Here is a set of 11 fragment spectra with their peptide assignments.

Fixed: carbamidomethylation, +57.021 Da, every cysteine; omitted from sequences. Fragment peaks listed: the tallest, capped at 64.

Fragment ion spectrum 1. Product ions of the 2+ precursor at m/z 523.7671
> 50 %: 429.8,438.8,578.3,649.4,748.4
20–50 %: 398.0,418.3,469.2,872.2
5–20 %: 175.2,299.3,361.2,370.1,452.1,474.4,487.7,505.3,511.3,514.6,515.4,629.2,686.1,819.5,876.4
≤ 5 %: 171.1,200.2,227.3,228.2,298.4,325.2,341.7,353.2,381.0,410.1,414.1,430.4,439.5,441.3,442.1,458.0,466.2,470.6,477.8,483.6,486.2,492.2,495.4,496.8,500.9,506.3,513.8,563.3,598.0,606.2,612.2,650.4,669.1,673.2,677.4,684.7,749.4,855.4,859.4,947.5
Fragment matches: 175.2 = y1, 361.2 = y2, 418.3 = y3, 578.3 = y4, 649.4 = y5, 325.2 = y5(2+), 748.4 = y6, 876.4 = y7, 438.8 = y7(2+), 947.5 = y8, 474.4 = y8(2+), 171.1 = b2, 299.3 = b3, 469.2 = b5, 629.2 = b6, 686.1 = b7, 872.2 = b8, 859.4 = y7-NH3, 612.2 = b6-NH3, 855.4 = b8-NH3, 514.6 = parent-H2O(2+), 650.4 = y5+i, 749.4 = y6+i
Ranked matches: {"VAQVACGWR": "firm"}
Theoretical neutral mass: 1045.5127 Da
Precursor mass error: +6.6 ppm
Matched intensity: 72%
Cleavages seen: 8 of 8
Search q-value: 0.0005
Protein match: Os04g0435700 protein (Os04g0435700, Q7XRB6)
Precursor neutral mass: 1045.520 Da

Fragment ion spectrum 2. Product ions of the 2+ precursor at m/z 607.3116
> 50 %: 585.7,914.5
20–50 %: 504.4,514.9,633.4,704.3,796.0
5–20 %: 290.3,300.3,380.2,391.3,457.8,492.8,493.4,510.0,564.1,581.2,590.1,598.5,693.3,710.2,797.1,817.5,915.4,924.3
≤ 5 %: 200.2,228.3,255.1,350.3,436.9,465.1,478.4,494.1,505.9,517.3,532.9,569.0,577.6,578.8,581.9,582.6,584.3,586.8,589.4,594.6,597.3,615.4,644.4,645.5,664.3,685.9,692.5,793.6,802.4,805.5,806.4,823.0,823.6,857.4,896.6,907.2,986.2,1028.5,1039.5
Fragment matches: 290.3 = y2, 391.3 = y3, 504.4 = y4, 633.4 = y5, 704.3 = y6, 817.5 = y7, 914.5 = y8, 457.8 = y8(2+), 1028.5 = y9, 514.9 = y9(2+), 300.3 = b4, 581.2 = b7, 710.2 = b8, 823.6 = b9, 1039.5 = b11, 615.4 = y5-H2O, 380.2 = b5-NH3, 493.4 = b6-NH3, 564.1 = b7-NH3, 692.5 = b8-H2O, 693.3 = b8-NH3, 805.5 = b9-H2O, 806.4 = b9-NH3, 598.5 = parent-H2O(2+), 915.4 = y8+i
Ranked matches: {"GGANPLAELTDR": "firm"}
Theoretical neutral mass: 1212.6099 Da
Precursor mass error: -1.0 ppm
Matched intensity: 64%
Cleavages seen: 9 of 11
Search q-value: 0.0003
Precursor neutral mass: 1212.609 Da

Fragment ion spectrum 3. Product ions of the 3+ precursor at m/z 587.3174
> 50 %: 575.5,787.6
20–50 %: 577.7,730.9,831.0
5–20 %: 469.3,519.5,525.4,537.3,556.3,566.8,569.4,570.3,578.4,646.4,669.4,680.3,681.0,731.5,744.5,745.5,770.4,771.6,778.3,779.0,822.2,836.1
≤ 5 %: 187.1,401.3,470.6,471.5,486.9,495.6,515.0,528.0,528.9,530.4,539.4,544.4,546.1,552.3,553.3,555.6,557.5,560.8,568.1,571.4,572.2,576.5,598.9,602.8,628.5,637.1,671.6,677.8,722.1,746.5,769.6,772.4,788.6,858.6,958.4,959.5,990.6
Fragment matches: 469.3 = y5, 556.3 = y6, 669.4 = y7, 770.4 = y8, 680.3 = y13(2+), 730.9 = y14(2+), 787.6 = y15(2+), 831.0 = y16(2+), 187.1 = b2, 401.3 = b4, 990.6 = b9, 646.4 = b12(2+), 519.5 = y15-H2O(3+), 822.2 = y16-H2O(2+), 557.5 = y6+i
Ranked matches: {"VSLTYTHSTTLSPGPAK": "firm"}
Theoretical neutral mass: 1758.9152 Da
Precursor mass error: +8.6 ppm
Matched intensity: 48%
Cleavages seen: 8 of 16
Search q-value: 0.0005
Protein match: Outer envelope pore protein 24, chloroplastic (OEP24, Q75IQ4)
Precursor neutral mass: 1758.930 Da

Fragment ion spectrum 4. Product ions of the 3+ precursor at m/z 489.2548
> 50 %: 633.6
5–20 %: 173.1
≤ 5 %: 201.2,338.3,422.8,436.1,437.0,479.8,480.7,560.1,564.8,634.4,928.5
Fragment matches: 338.3 = y2, 560.1 = y10(2+), 633.6 = y11(2+), 422.8 = y11(3+), 201.2 = b2, 436.1 = y3-NH3, 173.1 = a2
Ranked matches: {"TVFGGQPTKPDYR": "good"}
Theoretical neutral mass: 1464.7361 Da
Precursor mass error: +4.4 ppm
Matched intensity: 89%
Cleavages seen: 3 of 12
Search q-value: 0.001
Precursor neutral mass: 1464.743 Da

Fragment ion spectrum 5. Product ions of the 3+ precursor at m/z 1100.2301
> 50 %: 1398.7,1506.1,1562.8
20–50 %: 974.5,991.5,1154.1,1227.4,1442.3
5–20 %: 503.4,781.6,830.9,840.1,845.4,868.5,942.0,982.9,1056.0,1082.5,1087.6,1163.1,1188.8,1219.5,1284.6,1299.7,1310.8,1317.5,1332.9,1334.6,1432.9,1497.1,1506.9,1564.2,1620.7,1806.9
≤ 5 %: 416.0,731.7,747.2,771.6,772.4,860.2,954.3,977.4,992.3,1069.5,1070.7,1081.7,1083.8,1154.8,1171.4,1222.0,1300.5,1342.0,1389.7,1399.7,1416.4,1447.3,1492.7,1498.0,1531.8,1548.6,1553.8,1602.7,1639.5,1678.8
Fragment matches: 503.4 = y4, 845.4 = y7, 974.5 = y8, 1087.6 = y9, 1317.5 = y11, 1620.7 = y14, 1806.9 = y16, 1310.8 = y24(2+), 1531.8 = y28(2+), 1334.6 = b12, 1492.7 = b14, 1678.8 = b16, 840.1 = b16(2+), 868.5 = b17(2+), 942.0 = b18(2+), 991.5 = b19(2+), 1056.0 = b20(2+), 1163.1 = b22(2+), 1227.4 = b23(2+), 1284.6 = b24(2+), 1398.7 = b26(2+), 1442.3 = b27(2+), 1506.1 = b28(2+), 1562.8 = b29(2+), 1299.7 = y11-H2O, 781.6 = b15-H2O(2+), 830.9 = b16-H2O(2+), 1154.1 = b22-H2O(2+), 1389.7 = b26-H2O(2+), 1497.1 = b28-H2O(2+), 1553.8 = b29-H2O(2+), 982.9 = y18(2+) or b19-H2O(2+), 1300.5 = y11-H2O+i
Ranked matches: {"VHILTDGRDVLDGTSVGFVETLENDLSQLR": "firm"}
Theoretical neutral mass: 3297.6841 Da
Precursor mass error: -4.7 ppm
Matched intensity: 81%
Cleavages seen: 17 of 29
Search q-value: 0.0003
Protein match: phosphoglycerate mutase (2,3-diphosphoglycerate-independent) (Os05g0482700, B9FKT5)
Precursor neutral mass: 3297.668 Da

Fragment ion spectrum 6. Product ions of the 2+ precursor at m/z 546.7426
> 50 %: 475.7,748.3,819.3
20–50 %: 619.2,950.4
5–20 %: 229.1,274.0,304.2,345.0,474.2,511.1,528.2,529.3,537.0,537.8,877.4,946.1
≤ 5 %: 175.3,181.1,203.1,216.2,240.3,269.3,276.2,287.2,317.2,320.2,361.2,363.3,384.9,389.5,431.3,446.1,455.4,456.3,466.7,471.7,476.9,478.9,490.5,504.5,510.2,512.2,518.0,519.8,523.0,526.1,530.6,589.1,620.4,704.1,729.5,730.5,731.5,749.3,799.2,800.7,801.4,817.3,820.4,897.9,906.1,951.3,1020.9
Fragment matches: 276.2 = y2, 619.2 = y5, 748.3 = y6, 819.3 = y7, 950.4 = y8, 475.7 = y8(2+), 511.1 = y9(2+), 274.0 = b3, 345.0 = b4, 474.2 = b5, 817.3 = b8, 799.2 = b8-H2O, 317.2 = a4, 446.1 = a5, 537.8 = parent-H2O(2+), 620.4 = y5+i, 749.3 = y6+i, 820.4 = y7+i, 951.3 = y8+i
Ranked matches: {"AAMAEDDLEK": "firm"}
Theoretical neutral mass: 1091.4805 Da
Precursor mass error: -9.0 ppm
Matched intensity: 72%
Cleavages seen: 6 of 9
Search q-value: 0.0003
Protein match: Os09g0491772 protein (Os09g0491772, A0A0P0XPB1)
Precursor neutral mass: 1091.471 Da

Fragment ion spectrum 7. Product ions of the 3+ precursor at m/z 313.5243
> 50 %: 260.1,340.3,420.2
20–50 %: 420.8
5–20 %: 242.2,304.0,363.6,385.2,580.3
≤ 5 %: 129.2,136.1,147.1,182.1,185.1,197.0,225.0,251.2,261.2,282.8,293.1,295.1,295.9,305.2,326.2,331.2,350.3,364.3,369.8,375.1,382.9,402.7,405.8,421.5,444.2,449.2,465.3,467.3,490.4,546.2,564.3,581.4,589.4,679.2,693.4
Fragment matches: 147.1 = y1, 260.1 = y2, 589.4 = y5, 295.1 = y5(2+), 363.6 = y6(2+), 420.2 = y7(2+), 350.3 = b3, 282.8 = b5(2+), 340.3 = b6(2+), 242.2 = y2-H2O, 546.2 = b5-H2O
Ranked matches: {"VLHVDDLK": "firm"}
Theoretical neutral mass: 937.5233 Da
Precursor mass error: +29.5 ppm
Matched intensity: 69%
Cleavages seen: 6 of 7
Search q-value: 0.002
Precursor neutral mass: 937.551 Da

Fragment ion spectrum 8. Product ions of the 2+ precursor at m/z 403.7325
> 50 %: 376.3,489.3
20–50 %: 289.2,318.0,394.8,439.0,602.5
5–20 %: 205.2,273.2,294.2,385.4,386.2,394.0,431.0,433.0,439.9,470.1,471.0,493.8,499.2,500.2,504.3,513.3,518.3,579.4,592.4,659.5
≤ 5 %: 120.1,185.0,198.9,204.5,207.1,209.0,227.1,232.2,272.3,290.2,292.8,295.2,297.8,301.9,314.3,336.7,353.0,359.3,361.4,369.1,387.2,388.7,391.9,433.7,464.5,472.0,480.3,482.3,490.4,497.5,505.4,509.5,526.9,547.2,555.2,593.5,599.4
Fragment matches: 232.2 = y2, 289.2 = y3, 376.3 = y4, 489.3 = y5, 602.5 = y6, 659.5 = y7, 205.2 = b2, 518.3 = b5, 394.8 = parent-H2O(2+)
Ranked matches: {"FGLLSGGR": "firm"}
Theoretical neutral mass: 805.4446 Da
Precursor mass error: +7.2 ppm
Matched intensity: 45%
Cleavages seen: 6 of 7
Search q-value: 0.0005
Precursor neutral mass: 805.450 Da

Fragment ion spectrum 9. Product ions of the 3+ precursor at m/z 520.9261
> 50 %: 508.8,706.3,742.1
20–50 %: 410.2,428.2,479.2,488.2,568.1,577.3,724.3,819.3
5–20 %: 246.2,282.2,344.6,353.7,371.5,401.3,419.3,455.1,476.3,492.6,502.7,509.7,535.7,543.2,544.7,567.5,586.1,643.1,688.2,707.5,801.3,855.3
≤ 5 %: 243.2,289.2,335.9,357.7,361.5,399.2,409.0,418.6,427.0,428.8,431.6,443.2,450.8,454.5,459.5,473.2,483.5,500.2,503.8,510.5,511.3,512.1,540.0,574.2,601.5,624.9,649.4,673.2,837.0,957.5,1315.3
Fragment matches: 246.2 = y2, 476.3 = y4, 577.3 = y5, 289.2 = y5(2+), 706.3 = y6, 353.7 = y6(2+), 819.3 = y7, 410.2 = y7(2+), 488.2 = y9(2+), 544.7 = y10(2+), 601.5 = y11(2+), 473.2 = b4, 586.1 = b5, 643.1 = b6, 742.1 = b7, 855.3 = b8, 428.2 = b8(2+), 492.6 = b9(2+), 543.2 = b10(2+), 1315.3 = b12, 688.2 = y6-H2O, 801.3 = y7-H2O, 401.3 = y7-H2O(2+), 479.2 = y9-H2O(2+), 535.7 = y10-H2O(2+), 455.1 = b4-H2O, 568.1 = b5-H2O, 724.3 = b7-H2O, 419.3 = b8-H2O(2+), 707.5 = y13-H2O(2+) or b13(2+)
Ranked matches: {"EDDIIGVLETDDVK": "firm"}
Theoretical neutral mass: 1559.7566 Da
Precursor mass error: -0.1 ppm
Matched intensity: 71%
Cleavages seen: 9 of 13
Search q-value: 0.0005
Precursor neutral mass: 1559.756 Da

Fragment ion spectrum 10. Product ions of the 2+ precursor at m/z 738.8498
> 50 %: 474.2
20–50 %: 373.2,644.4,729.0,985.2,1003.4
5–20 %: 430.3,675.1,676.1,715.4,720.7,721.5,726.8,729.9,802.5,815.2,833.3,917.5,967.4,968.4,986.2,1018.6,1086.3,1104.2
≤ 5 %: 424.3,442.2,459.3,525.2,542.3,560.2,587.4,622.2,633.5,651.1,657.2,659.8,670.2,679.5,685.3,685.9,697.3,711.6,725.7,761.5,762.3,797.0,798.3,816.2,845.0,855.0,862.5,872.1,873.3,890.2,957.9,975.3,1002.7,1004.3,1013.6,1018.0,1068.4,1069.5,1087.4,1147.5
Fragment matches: 373.2 = y3, 474.2 = y4, 587.4 = y5, 644.4 = y6, 715.4 = y7, 802.5 = y8, 917.5 = y9, 1018.6 = y10, 1147.5 = y11, 659.8 = y13(2+), 560.2 = b6, 762.3 = b8, 833.3 = b9, 890.2 = b10, 1003.4 = b11, 442.2 = b5-NH3, 542.3 = b6-H2O, 657.2 = b7-H2O, 1004.3 = b11+i
Ranked matches: {"TGGNETDSAGITPTR": "firm"}
Theoretical neutral mass: 1475.6852 Da
Precursor mass error: -0.1 ppm
Matched intensity: 54%
Cleavages seen: 10 of 14
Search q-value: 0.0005
Precursor neutral mass: 1475.685 Da

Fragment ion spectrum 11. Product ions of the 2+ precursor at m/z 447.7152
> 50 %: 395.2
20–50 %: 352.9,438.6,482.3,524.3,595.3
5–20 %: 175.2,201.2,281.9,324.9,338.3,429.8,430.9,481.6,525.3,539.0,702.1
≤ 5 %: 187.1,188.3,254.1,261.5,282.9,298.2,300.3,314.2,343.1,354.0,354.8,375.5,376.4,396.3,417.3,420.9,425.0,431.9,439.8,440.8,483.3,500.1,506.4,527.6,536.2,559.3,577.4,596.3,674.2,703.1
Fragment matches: 175.2 = y1, 338.3 = y2, 395.2 = y3, 524.3 = y4, 595.3 = y5, 298.2 = y5(2+), 354.8 = y6(2+), 187.1 = b2, 300.3 = b3, 506.4 = y4-H2O, 482.3 = b5-H2O, 438.6 = parent-H2O(2+), 396.3 = y3+i, 525.3 = y4+i, 596.3 = y5+i
Ranked matches: {"EGIAEGYR": "firm"}
Theoretical neutral mass: 893.4243 Da
Precursor mass error: -9.4 ppm
Matched intensity: 65%
Cleavages seen: 6 of 7
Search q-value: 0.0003
Precursor neutral mass: 893.416 Da

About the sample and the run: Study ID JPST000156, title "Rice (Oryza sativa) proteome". The specimen is from Oryza sativa. The sample was digested using trypsin. Note that the instrument was LTQ Orbitrap. Fragment masses are of low resolution, good to about 0.5 m/z.